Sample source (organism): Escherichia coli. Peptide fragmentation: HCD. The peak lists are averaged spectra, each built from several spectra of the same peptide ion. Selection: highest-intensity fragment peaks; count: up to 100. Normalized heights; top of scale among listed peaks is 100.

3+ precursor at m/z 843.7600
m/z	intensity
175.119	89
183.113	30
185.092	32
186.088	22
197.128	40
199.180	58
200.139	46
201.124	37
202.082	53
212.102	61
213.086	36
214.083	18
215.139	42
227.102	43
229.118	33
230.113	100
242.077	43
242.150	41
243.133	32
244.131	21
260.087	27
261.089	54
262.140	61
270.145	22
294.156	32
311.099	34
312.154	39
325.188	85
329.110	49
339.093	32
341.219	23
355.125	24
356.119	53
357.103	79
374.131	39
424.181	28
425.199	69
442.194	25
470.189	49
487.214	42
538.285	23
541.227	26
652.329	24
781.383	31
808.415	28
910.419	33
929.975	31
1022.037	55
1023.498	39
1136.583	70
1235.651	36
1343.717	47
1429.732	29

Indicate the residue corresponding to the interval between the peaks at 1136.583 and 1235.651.
Gap of 99.068 observed, consistent with residue mass 99.068 for valine (V).

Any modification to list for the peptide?
Yes, the peptide carries deamidation on N1.

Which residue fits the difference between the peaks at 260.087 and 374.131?
Difference 114.044, in line with asparagine (N) (residue mass 114.043).

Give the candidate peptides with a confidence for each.
1. N[+0.9840]GSNIALLNAMGHVIIEENLYDK [firm, 98%]

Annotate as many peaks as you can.
y(2) (262.140), y(3) (425.199), y(4) (538.285), y(5) (652.329), y(7) (910.419), y(8) (1023.498), y(9) (1136.583), y(10) (1235.651), y(12) (1429.732), y(16)^2+ (929.975), y(18)^2+ (1022.037), b(3) (260.087), b(4) (374.131), b(5) (487.214), y(2)-H2O (244.131), b(3)-H2O (242.077), b(4)-H2O (356.119), b(4)-NH3 (357.103), b(5)-NH3 (470.189), b(6)-NH3 (541.227), int. GHV (294.156), int. LLN (341.219)

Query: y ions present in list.
y2, y3, y4, y5, y7, y8, y9, y10, y12, y16 and y18.

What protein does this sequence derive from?
Formate dehydrogenase H (fdhF, P07658), residues 220 to 242.

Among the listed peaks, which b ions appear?
b3, b4 and b5.